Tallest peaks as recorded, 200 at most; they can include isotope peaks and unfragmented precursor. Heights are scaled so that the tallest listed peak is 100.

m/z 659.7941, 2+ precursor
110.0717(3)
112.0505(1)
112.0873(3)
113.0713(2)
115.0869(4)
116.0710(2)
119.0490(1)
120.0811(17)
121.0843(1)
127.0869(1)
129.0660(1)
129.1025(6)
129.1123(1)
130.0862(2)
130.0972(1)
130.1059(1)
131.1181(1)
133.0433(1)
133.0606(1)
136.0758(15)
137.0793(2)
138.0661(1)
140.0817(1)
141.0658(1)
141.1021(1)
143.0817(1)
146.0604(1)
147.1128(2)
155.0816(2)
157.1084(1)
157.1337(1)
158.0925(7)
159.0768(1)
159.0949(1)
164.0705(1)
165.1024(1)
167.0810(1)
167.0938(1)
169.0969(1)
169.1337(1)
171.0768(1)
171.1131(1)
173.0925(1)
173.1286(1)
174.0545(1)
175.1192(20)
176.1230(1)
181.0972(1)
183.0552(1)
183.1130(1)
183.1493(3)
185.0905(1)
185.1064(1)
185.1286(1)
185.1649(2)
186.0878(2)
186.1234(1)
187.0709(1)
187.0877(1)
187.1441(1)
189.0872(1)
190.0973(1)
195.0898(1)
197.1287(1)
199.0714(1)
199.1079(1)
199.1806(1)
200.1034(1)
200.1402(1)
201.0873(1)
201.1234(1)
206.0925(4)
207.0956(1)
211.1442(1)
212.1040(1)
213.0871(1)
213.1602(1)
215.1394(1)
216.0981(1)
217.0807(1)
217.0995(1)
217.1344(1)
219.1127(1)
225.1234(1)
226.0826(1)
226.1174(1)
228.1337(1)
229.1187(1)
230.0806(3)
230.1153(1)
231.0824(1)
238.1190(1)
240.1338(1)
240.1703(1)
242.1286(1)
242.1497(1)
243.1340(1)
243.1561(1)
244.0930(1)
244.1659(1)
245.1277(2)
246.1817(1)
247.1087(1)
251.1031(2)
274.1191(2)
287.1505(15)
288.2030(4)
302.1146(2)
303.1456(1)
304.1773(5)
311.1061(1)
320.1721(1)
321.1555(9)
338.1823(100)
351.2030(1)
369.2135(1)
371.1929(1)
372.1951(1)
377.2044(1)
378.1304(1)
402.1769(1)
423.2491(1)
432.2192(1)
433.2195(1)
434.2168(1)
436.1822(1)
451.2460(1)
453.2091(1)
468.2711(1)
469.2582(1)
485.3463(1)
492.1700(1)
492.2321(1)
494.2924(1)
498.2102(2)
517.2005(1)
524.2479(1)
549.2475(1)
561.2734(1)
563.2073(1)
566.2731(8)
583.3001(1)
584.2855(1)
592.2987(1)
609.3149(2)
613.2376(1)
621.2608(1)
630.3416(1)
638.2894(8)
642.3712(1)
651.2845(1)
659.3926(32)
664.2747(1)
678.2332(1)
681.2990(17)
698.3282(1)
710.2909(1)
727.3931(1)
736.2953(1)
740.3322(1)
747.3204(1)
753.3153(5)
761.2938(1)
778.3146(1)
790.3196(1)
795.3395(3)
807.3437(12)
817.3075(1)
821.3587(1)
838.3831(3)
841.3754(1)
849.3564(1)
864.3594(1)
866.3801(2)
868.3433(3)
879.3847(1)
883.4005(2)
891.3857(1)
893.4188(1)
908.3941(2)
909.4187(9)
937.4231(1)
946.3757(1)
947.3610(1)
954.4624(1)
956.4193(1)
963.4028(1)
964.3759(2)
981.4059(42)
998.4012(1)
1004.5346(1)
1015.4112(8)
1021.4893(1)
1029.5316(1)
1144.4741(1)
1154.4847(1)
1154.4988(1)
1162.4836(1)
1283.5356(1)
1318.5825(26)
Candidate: FRFDDNADYR - 99%
Modified residues: none
Monoisotopic mass: 1317.5738 Da
Backbone bonds with an ion: 8 of 9
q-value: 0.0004
Precursor neutral mass: 1317.574 Da
Stretches of unproven order: F1-R2
Peaks accounted for: 338.1823 (y(2)), 981.4059 (b(8)), 1318.5825 (p), 175.1192 (y(1)), 120.0811 (immonium F), 681.2990 (b(5)), 287.1505 (b(2)-NH3), 136.0758 (immonium Y), 321.1555 (y(2)-NH3), 638.2894 (y(5)), 1015.4112 (y(8)), 566.2731 (b(4)), 158.0925 (y(1)-NH3), 753.3153 (y(6)), 304.1773 (b(2)), 795.3395 (b(6)), 868.3433 (y(7)), 838.3831 (a(7)), 112.0873 (immonium R-NH3), 866.3801 (b(7)), 964.3759 (b(8)-NH3), 137.0793 (immonium Y isotope), 186.0878 (internal-NA), 176.1230 (y(1) isotope), 1154.4847 (y(9)-NH3), 621.2608 (y(5)-NH3), 157.1084 (y(1)-H2O), 664.2747 (b(5)-NH3), 320.1721 (y(2)-H2O), 121.0843 (immonium F isotope), 651.2845 (p-NH3^2), 549.2475 (b(4)-NH3), 1144.4741 (b(9)), 436.1822 (y(3)-NH3), 453.2091 (y(3)), 434.2168 (b(3)-NH3), 451.2460 (b(3)), 524.2479 (y(4)), 778.3146 (b(6)-NH3), 423.2491 (a(3)), 849.3564 (b(7)-NH3), 159.0949 (y(1)-NH3 isotope), 963.4028 (b(8)-H2O), 378.1304 (internal-FDD), 187.0709 (internal-AD), 736.2953 (y(6)-NH3), 159.0768 (internal-AD-CO), 129.1123 (immonium R), 492.1700 (internal-FDDN)

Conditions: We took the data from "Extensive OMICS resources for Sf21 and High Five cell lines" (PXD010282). Species in the dataset: Spodoptera frugiperda and Trichoplusia ni. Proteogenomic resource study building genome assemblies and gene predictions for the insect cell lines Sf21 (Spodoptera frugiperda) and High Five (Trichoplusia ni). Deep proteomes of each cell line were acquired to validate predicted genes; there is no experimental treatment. The protease used was trypsin. Processing: isotope clusters collapsed and converted to charge 1; other peaks left as measured.